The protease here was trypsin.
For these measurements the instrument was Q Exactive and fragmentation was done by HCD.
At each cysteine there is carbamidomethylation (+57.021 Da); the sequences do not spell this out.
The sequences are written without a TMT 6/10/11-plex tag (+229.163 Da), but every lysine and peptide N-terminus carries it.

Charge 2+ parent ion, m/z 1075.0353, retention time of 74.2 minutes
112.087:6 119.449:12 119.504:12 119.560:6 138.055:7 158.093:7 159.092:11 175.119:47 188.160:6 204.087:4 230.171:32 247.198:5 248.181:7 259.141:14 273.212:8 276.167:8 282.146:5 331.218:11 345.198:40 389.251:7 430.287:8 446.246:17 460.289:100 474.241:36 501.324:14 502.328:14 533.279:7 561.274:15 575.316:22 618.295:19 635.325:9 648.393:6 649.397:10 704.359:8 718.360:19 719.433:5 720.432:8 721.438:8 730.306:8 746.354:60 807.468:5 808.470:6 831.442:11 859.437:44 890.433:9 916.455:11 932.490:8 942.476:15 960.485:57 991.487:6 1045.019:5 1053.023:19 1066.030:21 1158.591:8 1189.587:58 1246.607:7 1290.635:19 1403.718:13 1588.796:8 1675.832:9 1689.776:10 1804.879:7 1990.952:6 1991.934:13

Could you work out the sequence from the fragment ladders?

A neutral mass of 2148.056 Da follows from the precursor at m/z 1075.0353 with charge 2+.

The y series goes from the C-terminus, and its starting value is water plus a proton (19.018):
y1 175.119: +156.101 = R
y2 276.167: +101.048 = T
y3 389.251: +113.084 = L/I
y4 460.289: +71.038 = A
y5 575.316: +115.027 = D
y6 704.359: +129.043 = E
y7 890.433: +186.074 = W
y8 991.487: +101.054 = T
y10 1189.587: +198.100 = a gap (could be P + T, in either order)
y11 1290.635: +101.048 = T
y12 1403.718: +113.083 = L/I
y14 1588.796: +185.078 = a gap (could be A + N, or G + Q, in either order)
y15 1675.832: +87.036 = S
y16 1804.879: +129.047 = E
From: last y ion; to: whole peptide (MH+); difference: 344.18 = D with the terminal +229.16

b ladder, read from the N-terminal end, beginning with a proton (1.007):
b1 345.198: +344.191 = D with the terminal +229.16
b2 474.241: +129.043 = E
b3 561.274: +87.033 = S
b4 618.295: +57.021 = G
b5 746.354: +128.059 = Q
b6 859.437: +113.083 = L/I
b7 960.485: +101.048 = T
b9 1158.591: +198.106 = a gap (could be P + T, in either order)
b? 1689.776: +531.185 = a stretch that the mass alone does not identify

Partial sequence: DESGQLT<198.106>TWEDALTR. L stands for leucine or isoleucine, which have the same mass.

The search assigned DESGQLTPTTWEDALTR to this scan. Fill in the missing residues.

PT accounts for the 198.106 gap (calc. 198.100).
The peptide's calculated mass is 2148.054 Da.

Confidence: secure
Peak labels: y4 = 460.289 | b5 = 746.354 | y10 = 1189.587 | b7 = 960.485 | y1 = 175.119 | b6 = 859.437 | b1 = 345.198 | b2 = 474.241 | whole tag = 230.171 | y5 = 575.316 | p-H2O^2 = 1066.030 | b4 = 618.295 | a5 = 718.360 | y11 = 1290.635 | a2 = 446.246 | b7-H2O = 942.476 | b3 = 561.274 | y2-NH3 = 259.141 | y12 = 1403.718 | a6 = 831.442 | imm W = 159.092 | b13 = 1689.776 | y15 = 1675.832 | y7 = 890.433 | y2 = 276.167 | y14 = 1588.796 | int(PTTWED) = 730.306 | a7 = 932.490 | b9 = 1158.591 | y6 = 704.359 | y16 = 1804.879 | y1-NH3 = 158.093 | a3 = 533.279 | y3 = 389.251 | y8 = 991.487 | imm R-NH3 = 112.087